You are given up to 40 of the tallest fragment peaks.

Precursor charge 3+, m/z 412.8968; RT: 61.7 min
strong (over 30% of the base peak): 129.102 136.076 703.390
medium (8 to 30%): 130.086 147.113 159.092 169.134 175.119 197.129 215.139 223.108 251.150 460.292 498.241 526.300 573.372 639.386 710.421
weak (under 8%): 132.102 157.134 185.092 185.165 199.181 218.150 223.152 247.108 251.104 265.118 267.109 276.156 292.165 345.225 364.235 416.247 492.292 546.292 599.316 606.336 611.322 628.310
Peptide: LEYKPNFAVR - secure
Modifications: none
Formula: C58H89N15O15
Calculated monoisotopic mass: 1235.6663 Da
Precursor error: +1.9 ppm
Cleavages seen: 6 of 9
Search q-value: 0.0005
Observed mass: 1235.669 Da
Order not fixed by the main ion series: L1-Y3, A8-V9
Fragment matches: 136.076 Imm-Y, 175.119 y1, 215.139 a2, 345.225 y3, 416.247 y7^2, 492.292 y4, 606.336 y5, 703.390 y6

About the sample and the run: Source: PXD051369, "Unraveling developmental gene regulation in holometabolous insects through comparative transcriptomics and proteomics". The sample material stems from Bombyx mori. Conditions of this sample: material: whole animal; time: egg, freshly laid (white); stage: egg. Enzymatic digestion was performed using trypsin. Setup: Orbitrap Exploris 480, HCD.